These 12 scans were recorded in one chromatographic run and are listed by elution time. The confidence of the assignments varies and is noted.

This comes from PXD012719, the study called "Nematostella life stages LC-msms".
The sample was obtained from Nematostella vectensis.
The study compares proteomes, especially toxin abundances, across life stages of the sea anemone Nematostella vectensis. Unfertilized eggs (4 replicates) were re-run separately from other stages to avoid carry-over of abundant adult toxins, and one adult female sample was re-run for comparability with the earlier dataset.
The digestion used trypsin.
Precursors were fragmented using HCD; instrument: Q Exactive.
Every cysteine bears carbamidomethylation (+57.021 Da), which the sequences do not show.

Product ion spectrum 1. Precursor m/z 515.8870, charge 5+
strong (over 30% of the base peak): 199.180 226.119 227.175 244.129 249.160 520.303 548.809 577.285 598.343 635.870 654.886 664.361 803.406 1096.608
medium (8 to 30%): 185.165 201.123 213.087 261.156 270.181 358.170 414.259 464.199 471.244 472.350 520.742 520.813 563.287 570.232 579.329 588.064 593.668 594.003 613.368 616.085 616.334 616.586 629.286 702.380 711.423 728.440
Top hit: ILDKNPDYGHILVGPDVTRPINK via the M+1 peak
Estimated probability: 0.99
Bonds covered: 12 of 22
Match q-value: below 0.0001
Protein: Heparanase (NEMVEDRAFT_v1g242049, A7S0R9)
Ions assigned: a2 at 199.180, int(VT) at 201.123, int(PD) at 213.087, b2 at 227.175, y2-NH3 at 244.129, y2 at 261.156, int(LVG) at 270.181, int(DKN) at 358.170, y7++ at 414.259, b8-H2O++ at 471.244, y9++ at 520.303, y10++ at 548.809, int(PDYGH) at 570.232, b10++ at 577.285, y16+++ at 593.668, y16+++ isotope at 594.003, y11++ at 598.343, y12++ at 654.886, y18+++ at 664.361, y19+++ at 702.380, y13++ at 711.423, y6 at 728.440, y10 at 1096.608

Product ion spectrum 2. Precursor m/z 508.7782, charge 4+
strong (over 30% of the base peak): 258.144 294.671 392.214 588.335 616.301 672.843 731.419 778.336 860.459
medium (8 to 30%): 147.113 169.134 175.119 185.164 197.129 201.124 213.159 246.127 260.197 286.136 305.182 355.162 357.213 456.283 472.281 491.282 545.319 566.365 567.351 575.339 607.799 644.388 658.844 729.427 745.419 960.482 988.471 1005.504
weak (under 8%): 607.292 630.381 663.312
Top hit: VRDEYDPIKDLVPVSSAK via the M+1 peak
Estimated probability: 0.90
Bonds covered: 10 of 17
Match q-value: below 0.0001
Protein: Pleiotropic regulator 1 (NEMVEDRAFT_v1g247133, A7SSI1)
Ions assigned: y1 at 147.113, int(VP-CO) at 169.134, int(LV-CO) at 185.164, int(VP) at 197.129, y2-NH3 at 201.124, int(LV) at 213.159, y6++ at 294.671, y3 at 305.182, int(IKD) at 357.213, y4 at 392.214, int(KDLV) at 456.283, y5 at 491.282, int(PIKDL) at 567.351, y6 at 588.335, b10-H2O++ at 607.292, b10-H2O++ isotope at 607.799, b10++ at 616.301, b5 at 663.312, b11++ at 672.843, b6 at 778.336, a8 at 960.482, b8 at 988.471

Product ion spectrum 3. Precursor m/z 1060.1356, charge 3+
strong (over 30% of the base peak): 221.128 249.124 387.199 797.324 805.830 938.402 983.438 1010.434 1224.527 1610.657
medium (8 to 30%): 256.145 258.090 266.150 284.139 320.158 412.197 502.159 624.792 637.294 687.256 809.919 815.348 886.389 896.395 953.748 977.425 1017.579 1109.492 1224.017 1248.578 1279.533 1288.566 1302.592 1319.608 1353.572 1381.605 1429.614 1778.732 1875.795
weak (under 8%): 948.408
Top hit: TFAPWQCDKPAPPAPCEDVNVCSYPDR via the M+1 peak
Estimated probability: 0.99
Bonds covered: 14 of 26
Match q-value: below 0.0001
Protein: NodB homology domain-containing protein (NEMVEDRAFT_v1g140878, A7T0W4)
Ions assigned: a2 at 221.128, b2 at 249.124, int(PW-CO) at 256.145, int(PC) at 258.090, int(PAP) at 266.150, int(PW) at 284.139, b3 at 320.158, y3 at 387.199, int(PWQ) at 412.197, int(PCED) at 502.159, y5 at 637.294, int(PWQCD) at 687.256, y6 at 797.324, y13++ at 805.830, int(PWQCDK) at 815.348, y7 at 896.395, y16++ at 938.402, b17++ at 977.425, y8 at 1010.434, y9 at 1109.492, y21++ at 1224.017, y10 at 1224.527, y22-NH3++ at 1279.533, b11 at 1302.592, y11 at 1353.572, y24++ at 1429.614, y13 at 1610.657, y15 at 1778.732, y16 at 1875.795

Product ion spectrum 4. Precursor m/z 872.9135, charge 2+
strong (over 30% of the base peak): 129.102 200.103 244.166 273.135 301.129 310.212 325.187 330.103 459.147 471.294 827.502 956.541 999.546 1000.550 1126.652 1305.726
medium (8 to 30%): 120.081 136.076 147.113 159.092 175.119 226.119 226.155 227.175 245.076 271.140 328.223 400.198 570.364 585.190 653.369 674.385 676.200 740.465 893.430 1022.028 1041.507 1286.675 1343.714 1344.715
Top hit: (carb)-GNDECGIESGIVGGLPK
Estimated probability: 0.90
Error: +1.5 ppm
Bonds covered: 11 of 16
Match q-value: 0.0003
Protein: Peptidase C1A papain C-terminal domain-containing protein (NEMVEDRAFT_v1g191860, A7SNX0)
Ions assigned: y1-H2O at 129.102, y1 at 147.113, y2-H2O at 226.155, y2 at 244.166, int(GGLP) at 325.187, b3 at 330.103, b4 at 459.147, y5 at 471.294, y6 at 570.364, b6 at 676.200, y8 at 740.465, y9 at 827.502, y10 at 956.541, y12 at 1126.652, y13 at 1286.675

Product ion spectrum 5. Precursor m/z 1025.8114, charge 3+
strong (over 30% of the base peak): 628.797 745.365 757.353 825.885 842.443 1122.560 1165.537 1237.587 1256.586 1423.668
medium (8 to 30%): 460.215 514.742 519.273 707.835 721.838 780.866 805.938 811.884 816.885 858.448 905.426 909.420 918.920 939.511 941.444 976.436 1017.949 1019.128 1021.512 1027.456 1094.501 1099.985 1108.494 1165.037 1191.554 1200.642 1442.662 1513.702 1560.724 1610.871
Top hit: SRTDISSGHSIDWAHWDTYIPELACR via the M+2 peak
Estimated probability: 0.99
Bonds covered: 13 of 25
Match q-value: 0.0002
Protein: Uncharacterized protein (NEMVEDRAFT_v1g243529, A7S8B2)
Ions assigned: b4 at 460.215, b10++ at 514.742, y4 at 519.273, b12++ at 628.797, b13++ at 721.838, y6 at 745.365, b14++ at 757.353, y12++ at 780.866, b15-H2O++ at 816.885, b15++ at 825.885, y7 at 858.448, y14++ at 909.420, b16++ at 918.920, b9 at 941.444, b17++ at 976.436, b18-H2O++ at 1017.949, y8 at 1021.512, b19-NH3++ at 1099.985, b19++ at 1108.494, y9 at 1122.560, b20++ at 1165.037, b20++ isotope at 1165.537, y10 at 1237.587, b12 at 1256.586, y11 at 1423.668, b13 at 1442.662, b14 at 1513.702, y12 at 1560.724

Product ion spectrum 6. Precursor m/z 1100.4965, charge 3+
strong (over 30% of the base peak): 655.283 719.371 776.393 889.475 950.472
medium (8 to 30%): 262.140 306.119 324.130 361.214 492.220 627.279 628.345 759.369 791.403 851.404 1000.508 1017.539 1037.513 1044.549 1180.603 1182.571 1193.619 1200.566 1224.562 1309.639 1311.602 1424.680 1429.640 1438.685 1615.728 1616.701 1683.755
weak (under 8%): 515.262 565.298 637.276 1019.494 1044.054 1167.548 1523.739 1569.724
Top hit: HGEPAYPVVSYGDGWNMEEYQLGPGGFVDK via the M+1 peak
Estimated probability: 0.98
Bonds covered: 19 of 29
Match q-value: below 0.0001
Protein: Ammonium transporter (NEMVEDRAFT_v1g158535, A7RH04)
Ions assigned: y2 at 262.140, b3-H2O at 306.119, b3 at 324.130, b5 at 492.220, y5 at 565.298, b6-H2O at 637.276, b6 at 655.283, y7 at 719.371, y8-NH3 at 759.369, y8 at 776.393, b8 at 851.404, y9 at 889.475, b9 at 950.472, y10-NH3 at 1000.508, y10 at 1017.539, b10-H2O at 1019.494, b10 at 1037.513, y11 at 1180.603, b11 at 1200.566, y12 at 1309.639, b14 at 1429.640, y13 at 1438.685, y14 at 1569.724, b15 at 1615.728, y15 at 1683.755

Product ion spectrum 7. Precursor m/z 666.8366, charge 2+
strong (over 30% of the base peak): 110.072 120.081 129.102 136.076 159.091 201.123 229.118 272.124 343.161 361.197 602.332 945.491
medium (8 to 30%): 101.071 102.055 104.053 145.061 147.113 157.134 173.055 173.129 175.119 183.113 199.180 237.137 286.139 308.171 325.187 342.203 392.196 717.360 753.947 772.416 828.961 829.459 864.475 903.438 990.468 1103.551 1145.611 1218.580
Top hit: IDLSWDPLNMK via the M+1 peak
Estimated probability: 0.99
Bonds covered: 8 of 10
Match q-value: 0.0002
Protein: RRM domain-containing protein (NEMVEDRAFT_v1g89765, A7RQK4)
Ions assigned: immonium M at 104.053, y1-H2O at 129.102, y1 at 147.113, immonium W at 159.091, a2 at 201.123, b2 at 229.118, int(PLN) at 325.187, b3 at 342.203, y3 at 392.196, y5 at 602.332, y6 at 717.360, y7 at 903.438, y8 at 990.468, y9 at 1103.551, y10 at 1218.580

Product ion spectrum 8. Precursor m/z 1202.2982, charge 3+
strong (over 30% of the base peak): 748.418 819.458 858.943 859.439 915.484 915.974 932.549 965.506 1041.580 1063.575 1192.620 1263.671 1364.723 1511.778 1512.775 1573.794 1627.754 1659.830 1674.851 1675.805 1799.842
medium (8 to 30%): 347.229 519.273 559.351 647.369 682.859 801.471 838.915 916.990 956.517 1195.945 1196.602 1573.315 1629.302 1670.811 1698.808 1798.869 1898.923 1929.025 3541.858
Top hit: SALWGGSLLRPEATGYGLVYFTAEMLATKGDSLK via the M+2 peak
Estimated probability: 0.99
Bonds covered: 17 of 33
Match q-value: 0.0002
Protein: Glutamate dehydrogenase (NEMVEDRAFT_v1g227888, A7RFX2)
Ions assigned: y3 at 347.229, y5 at 519.273, y6 at 647.369, y13++ at 682.859, y7 at 748.418, y8 at 819.458, b17++ at 858.943, b17++ isotope at 859.439, b18++ at 915.484, y9 at 932.549, b19-NH3++ at 956.517, b10 at 1041.580, y10 at 1063.575, y11 at 1192.620, prec-NH3+++ at 1195.945, y12 at 1263.671, y13 at 1364.723, y14 at 1511.778, y14 isotope at 1512.775, y30++ at 1573.315, b16 at 1659.830, y15 at 1674.851, b19 at 1929.025

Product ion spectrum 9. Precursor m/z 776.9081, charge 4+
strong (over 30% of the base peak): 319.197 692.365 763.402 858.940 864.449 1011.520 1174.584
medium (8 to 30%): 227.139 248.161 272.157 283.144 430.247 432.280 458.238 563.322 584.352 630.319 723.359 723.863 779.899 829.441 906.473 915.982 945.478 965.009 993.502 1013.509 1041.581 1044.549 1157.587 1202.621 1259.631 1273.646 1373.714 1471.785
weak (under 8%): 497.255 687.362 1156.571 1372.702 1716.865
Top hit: SALWGGSLLRPEATGYGLVYFTAEMLATK via the M+2 peak
Estimated probability: 0.99
Bonds covered: 14 of 28
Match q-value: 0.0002
Protein: Glutamate dehydrogenase (NEMVEDRAFT_v1g227888, A7RFX2)
Ions assigned: y2 at 248.161, b3 at 272.157, y3 at 319.197, a4 at 430.247, y4 at 432.280, b4 at 458.238, b5-H2O at 497.255, y5 at 563.322, y6 at 692.365, y7 at 763.402, b17++ at 858.940, y8 at 864.449, b18-H2O++ at 906.473, b19++ at 965.009, y9-H2O at 993.502, y9 at 1011.520, b10 at 1041.581, y10-H2O at 1156.571, y21-NH3++ at 1157.587, y10 at 1174.584, y11 at 1273.646, b17 at 1716.865

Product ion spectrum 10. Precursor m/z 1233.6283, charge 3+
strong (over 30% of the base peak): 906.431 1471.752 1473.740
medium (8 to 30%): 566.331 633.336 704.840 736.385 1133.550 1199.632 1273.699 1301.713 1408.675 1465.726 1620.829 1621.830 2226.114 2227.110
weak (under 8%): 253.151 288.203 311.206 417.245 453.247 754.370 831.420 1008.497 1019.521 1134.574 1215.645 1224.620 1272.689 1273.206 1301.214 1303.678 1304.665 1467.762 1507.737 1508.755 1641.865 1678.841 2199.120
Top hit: DTFLRPDFTSLDVLGFGSSGIPAGINIPNYDEIR via the M+2 peak
Estimated probability: 0.90
Bonds covered: 12 of 33
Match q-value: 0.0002
Protein: Dipeptidyl peptidase 3 (dpp3, A7RZW4)
Ions assigned: y2 at 288.203, y3 at 417.245, int(PAGIN) at 453.247, int(PAGINI) at 566.331, b5 at 633.336, b12++ at 704.840, y13++ at 736.385, b13++ at 754.370, y7 at 906.431, y8 at 1019.521, y9 at 1133.550, y11 at 1303.678, b12 at 1408.675, y13 at 1471.752, b13 at 1507.737, b14 at 1620.829, b14 isotope at 1621.830, y15 at 1641.865, b21 at 2226.114, b21 isotope at 2227.110

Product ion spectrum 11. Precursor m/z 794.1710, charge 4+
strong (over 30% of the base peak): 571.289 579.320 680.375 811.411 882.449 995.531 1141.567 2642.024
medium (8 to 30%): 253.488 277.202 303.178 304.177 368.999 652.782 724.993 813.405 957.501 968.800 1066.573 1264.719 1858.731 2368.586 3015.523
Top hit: VLTAQDGQTNLFYSPASIVVALAMTYLGAR via the M+3 peak
Estimated probability: 0.90
Bonds covered: 10 of 29
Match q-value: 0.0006
Protein: Serpin domain-containing protein (NEMVEDRAFT_v1g186693, A7S7S1)
Ions assigned: y3 at 303.178, y5 at 579.320, y6 at 680.375, y7 at 811.411, b8 at 813.405, y8 at 882.449, y9 at 995.531, y10 at 1066.573, b11 at 1141.567, y12 at 1264.719

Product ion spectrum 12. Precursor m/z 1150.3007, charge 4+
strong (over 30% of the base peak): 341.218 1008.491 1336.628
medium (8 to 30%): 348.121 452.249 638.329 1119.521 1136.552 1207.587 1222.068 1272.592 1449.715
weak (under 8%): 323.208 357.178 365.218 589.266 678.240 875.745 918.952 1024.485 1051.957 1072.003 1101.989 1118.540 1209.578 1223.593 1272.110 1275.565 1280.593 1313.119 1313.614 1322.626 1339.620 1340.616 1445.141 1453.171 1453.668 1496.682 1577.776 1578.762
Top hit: QLVPTMCGMPLNMHLISSMVSDVTM(ox)DLQIEAQPSWWSFAK via the M+3 peak
Estimated probability: 0.55
Runners-up: QLVPTMCGMPLNMHLISSM(ox)VSDVTMDLQIEAQPSWWSFAK via the M+3 peak (0.15); QLVPTM(ox)CGMPLNMHLISSMVSDVTMDLQIEAQPSWWSFAK via the M+3 peak (0.05); QLVPTMCGM(ox)PLNMHLISSMVSDVTMDLQIEAQPSWWSFAK via the M+3 peak (0.05)
Protein: Vitellogenin (NEMVEDRAFT_v1g205229, A7S177)
Ions assigned for the first candidate: b3-H2O at 323.208, b3 at 341.218, int(DLQ) at 357.178, y3 at 365.218, y4 at 452.249, y5 at 638.329, int(PTMCGM) at 678.240, b16++ at 918.952, y8 at 1008.491, y9-H2O at 1118.540, y9-NH3 at 1119.521, y9 at 1136.552, y10 at 1207.587, b22++ at 1222.068, b24-H2O++ at 1313.119, b24-NH3++ at 1313.614, y11 at 1336.628, y12 at 1449.715, y13 at 1577.776